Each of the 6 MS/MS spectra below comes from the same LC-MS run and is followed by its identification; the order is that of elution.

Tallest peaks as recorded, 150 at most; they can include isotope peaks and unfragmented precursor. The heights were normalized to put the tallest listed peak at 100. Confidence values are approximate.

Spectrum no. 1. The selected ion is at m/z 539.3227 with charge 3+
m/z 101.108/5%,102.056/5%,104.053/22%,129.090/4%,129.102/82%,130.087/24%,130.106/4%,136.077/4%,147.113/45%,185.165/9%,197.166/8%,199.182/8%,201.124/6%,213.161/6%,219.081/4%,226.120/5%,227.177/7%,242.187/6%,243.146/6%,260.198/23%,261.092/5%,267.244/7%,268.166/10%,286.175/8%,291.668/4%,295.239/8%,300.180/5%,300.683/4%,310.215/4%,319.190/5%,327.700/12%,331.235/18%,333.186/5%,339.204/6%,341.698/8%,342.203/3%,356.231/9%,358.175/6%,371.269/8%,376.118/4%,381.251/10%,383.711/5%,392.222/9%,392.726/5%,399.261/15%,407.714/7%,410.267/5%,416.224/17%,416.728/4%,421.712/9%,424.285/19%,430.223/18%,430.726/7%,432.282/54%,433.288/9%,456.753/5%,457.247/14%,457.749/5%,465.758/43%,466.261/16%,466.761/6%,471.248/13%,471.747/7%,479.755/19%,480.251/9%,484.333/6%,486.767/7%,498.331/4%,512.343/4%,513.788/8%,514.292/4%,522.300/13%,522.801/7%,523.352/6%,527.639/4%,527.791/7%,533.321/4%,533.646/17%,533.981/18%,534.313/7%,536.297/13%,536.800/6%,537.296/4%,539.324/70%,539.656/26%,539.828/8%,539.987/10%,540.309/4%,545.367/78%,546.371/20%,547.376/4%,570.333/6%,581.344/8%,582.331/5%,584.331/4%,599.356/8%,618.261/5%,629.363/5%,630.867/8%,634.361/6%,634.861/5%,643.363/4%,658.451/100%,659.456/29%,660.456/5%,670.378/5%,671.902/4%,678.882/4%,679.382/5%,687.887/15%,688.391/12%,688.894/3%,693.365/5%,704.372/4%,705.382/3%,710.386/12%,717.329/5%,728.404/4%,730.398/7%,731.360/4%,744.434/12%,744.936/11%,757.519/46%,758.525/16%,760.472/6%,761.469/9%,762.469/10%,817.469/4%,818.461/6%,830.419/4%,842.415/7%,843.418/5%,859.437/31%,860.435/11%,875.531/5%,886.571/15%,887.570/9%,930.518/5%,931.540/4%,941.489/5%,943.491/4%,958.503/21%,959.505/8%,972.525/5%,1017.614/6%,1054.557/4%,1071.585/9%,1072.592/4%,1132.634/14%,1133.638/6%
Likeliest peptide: KINKDMEVLLTAIK
Chance of being right: 0.99
Bonds covered: 13 of 13 | Measured neutral mass: 1614.946 Da
What each peak is:
147.11 → y1
260.20 → y2
331.24 → y3
432.28 → y4
545.37 → y5
658.45 → y6
757.52 → y7
886.57 → y8
1017.61 → y9
1132.63 → y10
630.87 → y11++
687.89 → y12++
744.43 → y13++
242.19 → b2
356.23 → b3
599.36 → b5
300.18 → b5++
730.40 → b6
859.44 → b7
430.22 → b7++
958.50 → b8
479.76 → b8++
1071.59 → b9
536.30 → b9++
643.36 → b11++
678.88 → b12++
129.10 → y1-H2O
130.09 → y1-NH3
679.38 → y12-NH3++
339.20 → b3-NH3
581.34 → b5-H2O
582.33 → b5-NH3
291.67 → b5-NH3++
842.42 → b7-NH3
421.71 → b7-NH3++
941.49 → b8-NH3
471.25 → b8-NH3++
1054.56 → b9-NH3
527.79 → b9-NH3++
584.33 → b10-NH3++
634.36 → b11-H2O++
670.38 → b12-NH3++
101.11 → a1
533.32 → precursor-H2O+++
533.65 → precursor-NH3+++
539.32 → precursor+++
185.17 → VL-CO internal
199.18 → LL-CO internal
213.16 → VL internal
227.18 → LL internal
243.15 → NK internal
261.09 → ME internal
268.17 → LTA-H2O internal
286.18 → LTA internal
342.20 → EVL internal
358.18 → NKD internal
376.12 → DME internal
399.26 → LLTA internal
102.06 → imm(E)
104.05 → imm(M)
130.11 → y1-H2O isotope
300.68 → b5++ isotope
430.73 → b7++ isotope
433.29 → y4 isotope
471.75 → b8-NH3++ isotope
533.98 → precursor-NH3+++ isotope
534.31 → precursor-NH3+++ 2nd isotope
536.80 → b9++ isotope
539.66 → precursor+++ isotope
539.99 → precursor+++ 2nd isotope
546.37 → y5 isotope
547.38 → y5 2nd isotope
634.86 → b11-H2O++ isotope
659.46 → y6 isotope
660.46 → y6 2nd isotope
688.39 → y12++ isotope
688.89 → y12++ 2nd isotope
744.94 → y13++ isotope
758.53 → y7 isotope
843.42 → b7-NH3 isotope
860.44 → b7 isotope
887.57 → y8 isotope
959.51 → b8 isotope
1072.59 → b9 isotope
1133.64 → y10 isotope

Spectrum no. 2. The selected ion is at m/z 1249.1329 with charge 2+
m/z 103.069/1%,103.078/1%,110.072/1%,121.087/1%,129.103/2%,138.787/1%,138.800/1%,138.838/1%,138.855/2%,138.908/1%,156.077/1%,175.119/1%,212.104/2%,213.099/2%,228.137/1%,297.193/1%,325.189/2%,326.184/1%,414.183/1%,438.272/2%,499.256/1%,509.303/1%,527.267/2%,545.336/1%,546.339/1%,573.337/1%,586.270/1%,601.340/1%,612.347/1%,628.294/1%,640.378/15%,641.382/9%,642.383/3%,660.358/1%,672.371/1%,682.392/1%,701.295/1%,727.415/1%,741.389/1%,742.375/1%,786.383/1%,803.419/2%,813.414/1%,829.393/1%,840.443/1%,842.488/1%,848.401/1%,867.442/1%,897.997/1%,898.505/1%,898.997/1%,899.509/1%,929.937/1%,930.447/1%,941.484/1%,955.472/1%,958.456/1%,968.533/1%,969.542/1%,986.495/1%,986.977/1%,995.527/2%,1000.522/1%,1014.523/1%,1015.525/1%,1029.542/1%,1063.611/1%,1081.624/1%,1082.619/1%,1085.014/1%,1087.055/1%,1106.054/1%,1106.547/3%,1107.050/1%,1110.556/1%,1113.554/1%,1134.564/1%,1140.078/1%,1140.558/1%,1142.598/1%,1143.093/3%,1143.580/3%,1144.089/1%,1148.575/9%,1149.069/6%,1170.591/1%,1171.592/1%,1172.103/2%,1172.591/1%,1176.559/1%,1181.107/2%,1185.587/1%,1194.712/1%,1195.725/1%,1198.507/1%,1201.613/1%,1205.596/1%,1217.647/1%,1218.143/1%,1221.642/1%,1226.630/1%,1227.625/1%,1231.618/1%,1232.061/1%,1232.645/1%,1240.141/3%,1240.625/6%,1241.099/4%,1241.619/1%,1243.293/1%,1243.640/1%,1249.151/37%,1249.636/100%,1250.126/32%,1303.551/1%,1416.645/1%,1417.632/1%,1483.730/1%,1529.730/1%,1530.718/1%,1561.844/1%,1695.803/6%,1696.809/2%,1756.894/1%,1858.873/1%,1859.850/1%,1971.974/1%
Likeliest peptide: TGKPDEIVKILSEEEKDEMIGH
Chance of being right: 0.99
Bonds covered: 14 of 21 | Measured neutral mass: 2496.251 Da
What each peak is:
156.08 → y1
213.10 → y2
326.18 → y3
586.27 → y5
701.30 → y6
829.39 → y7
1303.55 → y11
1416.65 → y12
1529.73 → y13
1756.89 → y15
1106.05 → y19++
499.26 → b5
628.29 → b6
741.39 → b7
840.44 → b8
968.53 → b9
1081.62 → b10
1194.71 → b11
1143.09 → b20++
1171.59 → b21++
1198.51 → y10-H2O
1063.61 → b10-H2O
1134.56 → b20-NH3++
1240.14 → precursor-H2O++
1240.63 → precursor-NH3++
110.07 → imm(H)
969.54 → b9 isotope
1082.62 → b10 isotope
1106.55 → y19++ isotope
1107.05 → y19++ 2nd isotope
1172.10 → b21++ isotope
1195.73 → b11 isotope

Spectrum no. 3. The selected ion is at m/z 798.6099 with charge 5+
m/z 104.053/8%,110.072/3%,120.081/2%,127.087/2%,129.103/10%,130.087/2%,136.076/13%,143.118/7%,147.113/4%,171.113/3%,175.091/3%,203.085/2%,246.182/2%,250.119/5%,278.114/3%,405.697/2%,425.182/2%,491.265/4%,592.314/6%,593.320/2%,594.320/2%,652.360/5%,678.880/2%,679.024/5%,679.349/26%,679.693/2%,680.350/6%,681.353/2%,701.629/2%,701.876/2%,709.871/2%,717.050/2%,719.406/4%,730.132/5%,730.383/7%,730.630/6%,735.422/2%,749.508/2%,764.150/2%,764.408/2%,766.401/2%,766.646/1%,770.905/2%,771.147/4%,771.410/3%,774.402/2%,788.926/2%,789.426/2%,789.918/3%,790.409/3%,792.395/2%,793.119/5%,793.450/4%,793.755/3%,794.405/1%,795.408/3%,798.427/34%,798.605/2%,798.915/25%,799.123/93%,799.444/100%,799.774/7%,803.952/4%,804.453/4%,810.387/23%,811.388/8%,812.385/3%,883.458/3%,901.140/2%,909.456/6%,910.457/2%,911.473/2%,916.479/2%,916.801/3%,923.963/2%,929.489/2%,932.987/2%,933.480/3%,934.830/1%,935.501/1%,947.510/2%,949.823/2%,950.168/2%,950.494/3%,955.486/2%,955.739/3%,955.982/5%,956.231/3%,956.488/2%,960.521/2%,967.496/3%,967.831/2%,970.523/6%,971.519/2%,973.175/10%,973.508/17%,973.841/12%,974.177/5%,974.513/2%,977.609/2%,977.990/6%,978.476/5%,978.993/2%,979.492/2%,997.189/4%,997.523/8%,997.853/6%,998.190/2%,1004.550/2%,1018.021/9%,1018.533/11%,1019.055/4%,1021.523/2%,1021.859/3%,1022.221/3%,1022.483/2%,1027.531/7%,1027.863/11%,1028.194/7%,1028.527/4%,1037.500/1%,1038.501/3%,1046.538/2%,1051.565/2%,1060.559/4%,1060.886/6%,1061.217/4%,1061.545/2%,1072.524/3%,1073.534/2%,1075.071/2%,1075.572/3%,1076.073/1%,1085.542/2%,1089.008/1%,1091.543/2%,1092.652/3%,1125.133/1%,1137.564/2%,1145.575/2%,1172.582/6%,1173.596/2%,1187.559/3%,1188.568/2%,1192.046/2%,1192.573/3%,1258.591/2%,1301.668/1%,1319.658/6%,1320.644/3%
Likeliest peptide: AVKEKYPNAELLIHPESDPKLQETADYVMSTGGMVK
Chance of being right: 0.90
Bonds covered: 17 of 35 | Measured neutral mass: 3988.013 Da
What each peak is:
147.11 → y1
246.18 → y2
491.27 → y5
592.31 → y6
679.35 → y7
810.39 → y8
405.70 → y8++
909.46 → y9
1072.52 → y10
1187.56 → y11
1258.59 → y12
977.99 → y18++
171.11 → b2
719.41 → b6
678.88 → b12++
735.42 → b13++
803.95 → b14++
960.52 → b17++
1018.02 → b18++
679.02 → b18+++
934.83 → b25+++
973.18 → b26+++
1027.53 → b27+++
1060.56 → b28+++
129.10 → y1-H2O
130.09 → y1-NH3
143.12 → a2
798.61 → precursor^5
104.05 → imm(M)
110.07 → imm(H)
136.08 → imm(Y)
593.32 → y6 isotope
680.35 → y7 isotope
681.35 → y7 2nd isotope
804.45 → b14++ isotope
811.39 → y8 isotope
812.39 → y8 2nd isotope
910.46 → y9 isotope
973.51 → b26+++ isotope
973.84 → b26+++ 2nd isotope
974.18 → b26+++ 3rd isotope
1027.86 → b27+++ isotope
1028.19 → b27+++ 2nd isotope
1028.53 → b27+++ 3rd isotope
1060.89 → b28+++ isotope
1061.22 → b28+++ 2nd isotope
1061.55 → b28+++ 3rd isotope
1073.53 → y10 isotope
1188.57 → y11 isotope

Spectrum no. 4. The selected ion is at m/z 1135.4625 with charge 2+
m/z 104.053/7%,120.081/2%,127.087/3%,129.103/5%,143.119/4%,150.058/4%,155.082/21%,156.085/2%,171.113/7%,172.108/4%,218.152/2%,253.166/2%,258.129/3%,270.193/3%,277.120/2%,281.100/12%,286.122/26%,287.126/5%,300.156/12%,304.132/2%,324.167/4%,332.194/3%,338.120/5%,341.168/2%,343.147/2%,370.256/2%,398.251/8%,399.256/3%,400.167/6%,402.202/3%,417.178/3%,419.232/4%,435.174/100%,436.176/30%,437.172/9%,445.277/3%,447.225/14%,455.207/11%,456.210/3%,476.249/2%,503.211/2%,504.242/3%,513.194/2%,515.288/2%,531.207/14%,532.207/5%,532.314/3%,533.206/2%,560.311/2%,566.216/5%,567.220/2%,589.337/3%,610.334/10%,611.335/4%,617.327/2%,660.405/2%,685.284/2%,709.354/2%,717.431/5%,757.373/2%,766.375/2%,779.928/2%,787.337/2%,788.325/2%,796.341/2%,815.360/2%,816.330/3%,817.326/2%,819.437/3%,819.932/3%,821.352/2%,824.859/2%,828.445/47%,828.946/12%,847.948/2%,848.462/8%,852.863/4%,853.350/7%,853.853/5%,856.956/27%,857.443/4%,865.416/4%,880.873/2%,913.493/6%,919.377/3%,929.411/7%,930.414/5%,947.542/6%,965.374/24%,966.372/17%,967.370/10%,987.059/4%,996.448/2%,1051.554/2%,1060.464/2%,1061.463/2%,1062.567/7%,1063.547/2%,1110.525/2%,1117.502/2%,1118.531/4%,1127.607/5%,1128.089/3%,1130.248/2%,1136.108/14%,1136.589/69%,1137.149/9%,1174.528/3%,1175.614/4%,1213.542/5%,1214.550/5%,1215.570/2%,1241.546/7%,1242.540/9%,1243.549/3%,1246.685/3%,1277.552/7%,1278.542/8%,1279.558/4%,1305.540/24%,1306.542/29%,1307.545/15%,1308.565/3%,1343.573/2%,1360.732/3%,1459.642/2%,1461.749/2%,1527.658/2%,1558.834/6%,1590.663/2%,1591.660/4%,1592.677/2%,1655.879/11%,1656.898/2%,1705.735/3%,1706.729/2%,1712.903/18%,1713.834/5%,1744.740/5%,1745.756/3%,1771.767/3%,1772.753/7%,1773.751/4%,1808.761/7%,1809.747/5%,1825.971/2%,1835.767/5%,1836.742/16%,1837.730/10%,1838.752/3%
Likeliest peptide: LRGAPDM(ox)GDMGGMPGMGGMPGMM
Chance of being right: 0.98
Bonds covered: 14 of 22 | Measured neutral mass: 2268.910 Da
What each peak is:
150.06 → y1
281.10 → y2
338.12 → y3
435.17 → y4
566.22 → y5
965.37 → y10
270.19 → b2
398.25 → b4
610.33 → b6
757.37 → b7
929.41 → b9
1060.46 → b10
1305.54 → b13
1459.64 → b15
1590.66 → b16
852.86 → b18++
1835.77 → b19
253.17 → b2-NH3
865.42 → b9-CH4SO
1241.55 → b13-CH4SO
370.26 → a4
1277.55 → a13
286.12 → GMP internal
343.15 → GGMP internal
400.17 → PGMGG internal
531.21 → PGMGGM internal
104.05 → imm(M)
287.13 → GMP internal isotope
399.26 → b4 isotope
436.18 → y4 isotope
532.21 → PGMGGM internal isotope
533.21 → PGMGGM internal 2nd isotope
567.22 → y5 isotope
611.34 → b6 isotope
930.41 → b9 isotope
966.37 → y10 isotope
967.37 → y10 2nd isotope
1061.46 → b10 isotope
1242.54 → b13-CH4SO isotope
1243.55 → b13-CH4SO 2nd isotope
1306.54 → b13 isotope
1307.55 → b13 2nd isotope
1591.66 → b16 isotope
1592.68 → b16 2nd isotope

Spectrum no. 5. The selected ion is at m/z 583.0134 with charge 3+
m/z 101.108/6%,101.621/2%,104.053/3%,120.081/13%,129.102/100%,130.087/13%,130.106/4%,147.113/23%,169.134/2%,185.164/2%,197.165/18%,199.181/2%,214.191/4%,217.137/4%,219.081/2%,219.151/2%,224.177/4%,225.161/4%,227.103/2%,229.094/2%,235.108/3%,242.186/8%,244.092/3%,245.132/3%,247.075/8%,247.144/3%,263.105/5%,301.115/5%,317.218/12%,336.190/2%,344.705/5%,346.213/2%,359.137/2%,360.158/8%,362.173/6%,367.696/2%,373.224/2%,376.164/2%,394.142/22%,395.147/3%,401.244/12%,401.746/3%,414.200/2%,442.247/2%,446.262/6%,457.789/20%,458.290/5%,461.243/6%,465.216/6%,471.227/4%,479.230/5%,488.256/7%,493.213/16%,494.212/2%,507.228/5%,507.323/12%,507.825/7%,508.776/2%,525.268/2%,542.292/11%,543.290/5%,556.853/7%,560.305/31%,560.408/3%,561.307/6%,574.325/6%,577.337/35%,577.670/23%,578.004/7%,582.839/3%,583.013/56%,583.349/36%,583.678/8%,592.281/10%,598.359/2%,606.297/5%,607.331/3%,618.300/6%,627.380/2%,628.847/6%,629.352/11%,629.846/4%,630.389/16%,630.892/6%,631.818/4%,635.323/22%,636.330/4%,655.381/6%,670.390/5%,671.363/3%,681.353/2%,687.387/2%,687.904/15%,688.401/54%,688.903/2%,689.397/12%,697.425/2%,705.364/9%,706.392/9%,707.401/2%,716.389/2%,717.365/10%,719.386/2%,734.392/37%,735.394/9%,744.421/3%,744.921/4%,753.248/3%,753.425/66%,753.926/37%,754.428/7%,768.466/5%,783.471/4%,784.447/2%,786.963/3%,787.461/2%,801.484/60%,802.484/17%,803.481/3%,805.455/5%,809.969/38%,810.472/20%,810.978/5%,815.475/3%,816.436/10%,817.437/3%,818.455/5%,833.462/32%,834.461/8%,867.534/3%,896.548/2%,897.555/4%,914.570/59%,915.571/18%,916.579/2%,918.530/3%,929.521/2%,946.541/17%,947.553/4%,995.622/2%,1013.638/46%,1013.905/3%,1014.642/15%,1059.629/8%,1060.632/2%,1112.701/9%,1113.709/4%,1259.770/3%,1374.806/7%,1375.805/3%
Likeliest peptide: KIMDFVVLLKNEGIK
Chance of being right: 0.99
Bonds covered: 14 of 14 | Measured neutral mass: 1746.018 Da
What each peak is:
147.11 → y1
317.22 → y3
446.26 → y4
560.31 → y5
688.40 → y6
344.71 → y6++
801.48 → y7
401.24 → y7++
914.57 → y8
457.79 → y8++
1013.64 → y9
507.32 → y9++
1112.70 → y10
556.85 → y10++
1259.77 → y11
630.39 → y11++
1374.81 → y12
687.90 → y12++
753.43 → y13++
809.97 → y14++
242.19 → b2
373.22 → b3
488.26 → b4
635.32 → b5
734.39 → b6
367.70 → b6++
833.46 → b7
946.54 → b8
1059.63 → b9
744.42 → b13++
129.10 → y1-H2O
130.09 → y1-NH3
542.29 → y5-H2O
670.39 → y6-H2O
336.19 → y6-NH3++
783.47 → y7-H2O
896.55 → y8-H2O
995.62 → y9-H2O
744.92 → y13-NH3++
224.18 → b2-H2O
225.16 → b2-NH3
471.23 → b4-NH3
618.30 → b5-NH3
716.39 → b6-H2O
717.37 → b6-NH3
816.44 → b7-NH3
929.52 → b8-NH3
101.11 → a1
214.19 → a2
607.33 → a5
577.34 → precursor-NH3+++
583.01 → precursor+++
217.14 → IM-CO internal
219.08 → MD-CO internal
219.15 → FV-CO internal
235.11 → DF-CO internal
244.09 → NE internal
245.13 → IM internal
247.08 → MD internal
247.14 → FV internal
263.11 → DF internal
301.12 → NEG internal
346.21 → FVV internal
360.16 → IMD internal
362.17 → DFV internal
394.14 → MDF internal
414.20 → NEGI internal
461.24 → DFVV internal
493.21 → MDFV internal
507.23 → IMDF internal
104.05 → imm(M)
120.08 → imm(F)
130.11 → y1-H2O isotope
395.15 → MDF internal isotope
401.75 → y7++ isotope
458.29 → y8++ isotope
494.21 → MDFV internal isotope
507.83 → y9++ isotope
543.29 → y5-H2O isotope
561.31 → y5 isotope
577.67 → precursor-NH3+++ isotope
578.00 → precursor-NH3+++ 2nd isotope
583.35 → precursor+++ isotope
630.89 → y11++ isotope
636.33 → b5 isotope
735.39 → b6 isotope
753.93 → y13++ isotope
754.43 → y13++ 2nd isotope
802.48 → y7 isotope
803.48 → y7 2nd isotope
810.47 → y14++ isotope
810.98 → y14++ 2nd isotope
817.44 → b7-NH3 isotope
834.46 → b7 isotope
915.57 → y8 isotope
916.58 → y8 2nd isotope
947.55 → b8 isotope
1014.64 → y9 isotope
1060.63 → b9 isotope
1113.71 → y10 isotope
1375.81 → y12 isotope

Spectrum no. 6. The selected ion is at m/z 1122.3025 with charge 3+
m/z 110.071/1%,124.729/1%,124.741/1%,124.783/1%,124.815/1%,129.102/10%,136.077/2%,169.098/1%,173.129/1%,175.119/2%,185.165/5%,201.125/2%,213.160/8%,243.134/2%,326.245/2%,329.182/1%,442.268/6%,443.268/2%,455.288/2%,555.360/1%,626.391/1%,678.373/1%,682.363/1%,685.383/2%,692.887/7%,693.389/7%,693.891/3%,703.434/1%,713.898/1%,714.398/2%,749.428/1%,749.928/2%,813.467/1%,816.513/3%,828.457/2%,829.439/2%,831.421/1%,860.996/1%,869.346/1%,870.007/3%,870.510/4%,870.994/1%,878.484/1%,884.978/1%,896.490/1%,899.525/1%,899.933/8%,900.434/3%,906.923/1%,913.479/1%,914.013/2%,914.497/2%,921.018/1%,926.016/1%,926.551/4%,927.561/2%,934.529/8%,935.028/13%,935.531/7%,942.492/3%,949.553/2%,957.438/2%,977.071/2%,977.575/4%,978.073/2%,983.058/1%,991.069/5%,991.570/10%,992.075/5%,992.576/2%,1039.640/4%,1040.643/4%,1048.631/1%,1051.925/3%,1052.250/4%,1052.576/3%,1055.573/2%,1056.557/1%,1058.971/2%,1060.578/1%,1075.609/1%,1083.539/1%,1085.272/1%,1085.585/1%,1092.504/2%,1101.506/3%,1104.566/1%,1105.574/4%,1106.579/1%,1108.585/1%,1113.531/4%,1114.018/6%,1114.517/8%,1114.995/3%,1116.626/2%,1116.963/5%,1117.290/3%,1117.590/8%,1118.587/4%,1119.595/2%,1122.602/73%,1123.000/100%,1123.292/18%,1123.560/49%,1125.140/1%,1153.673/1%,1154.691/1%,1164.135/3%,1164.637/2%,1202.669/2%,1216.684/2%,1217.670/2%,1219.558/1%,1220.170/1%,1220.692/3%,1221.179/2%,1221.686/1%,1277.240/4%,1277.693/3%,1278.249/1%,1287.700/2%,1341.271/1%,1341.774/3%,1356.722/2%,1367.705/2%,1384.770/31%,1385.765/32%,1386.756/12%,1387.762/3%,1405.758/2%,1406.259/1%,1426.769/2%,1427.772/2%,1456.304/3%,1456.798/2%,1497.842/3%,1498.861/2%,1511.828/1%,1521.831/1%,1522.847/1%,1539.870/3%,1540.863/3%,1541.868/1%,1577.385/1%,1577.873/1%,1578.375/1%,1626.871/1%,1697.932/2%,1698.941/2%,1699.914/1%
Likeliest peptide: IVLETEKLLNSDALKAEIPAVGEDIKVMGLR
Chance of being right: 0.99
Bonds covered: 23 of 30 | Measured neutral mass: 3363.886 Da
What each peak is:
175.12 → y1
703.43 → y6
816.51 → y7
1060.58 → y9
1117.59 → y10
1216.68 → y11
1287.70 → y12
1384.77 → y13
692.89 → y13++
1497.84 → y14
749.43 → y14++
1626.87 → y15
1697.93 → y16
1220.17 → y23++
213.16 → b2
326.25 → b3
455.29 → b4
685.38 → b6
813.47 → b7
926.55 → b8
1039.64 → b9
1153.67 → b10
678.37 → b12++
1426.77 → b13
713.90 → b13++
1539.87 → b14
870.01 → b16++
934.53 → b17++
991.07 → b18++
1217.67 → b23++
914.50 → y8-NH3
1511.83 → y28-NH3++
1521.83 → b14-H2O
861.00 → b16-H2O++
926.02 → b17-NH3++
185.17 → a2
1116.63 → precursor-NH3+++
329.18 → KAE internal
442.27 → LKAE internal
443.27 → LKAE internal isotope
693.39 → y13++ isotope
693.89 → y13++ 2nd isotope
714.40 → b13++ isotope
749.93 → y14++ isotope
870.51 → b16++ isotope
927.56 → b8 isotope
935.03 → b17++ isotope
935.53 → b17++ 2nd isotope
991.57 → b18++ isotope
992.08 → b18++ 2nd isotope
992.58 → b18++ 3rd isotope
1040.64 → b9 isotope
1116.96 → precursor-NH3+++ isotope
1117.29 → precursor-NH3+++ 2nd isotope
1118.59 → y10 isotope
1119.60 → y10 2nd isotope
1385.77 → y13 isotope
1386.76 → y13 2nd isotope
1387.76 → y13 3rd isotope
1427.77 → b13 isotope
1540.86 → b14 isotope
1541.87 → b14 2nd isotope
1698.94 → y16 isotope

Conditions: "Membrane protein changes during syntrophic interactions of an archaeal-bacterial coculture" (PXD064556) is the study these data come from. The study covers Nitratidesulfovibrio vulgaris str. Hildenborough and Methanococcus maripaludis S2. Recorded for this sample: treatment: monoculture; material: whole cells; medium: CCMA medium, anaerobic, 37 °C; time: stationary phase. The protease used was trypsin. The instrument in this experiment was Orbitrap Exploris 480; ions were fragmented by HCD.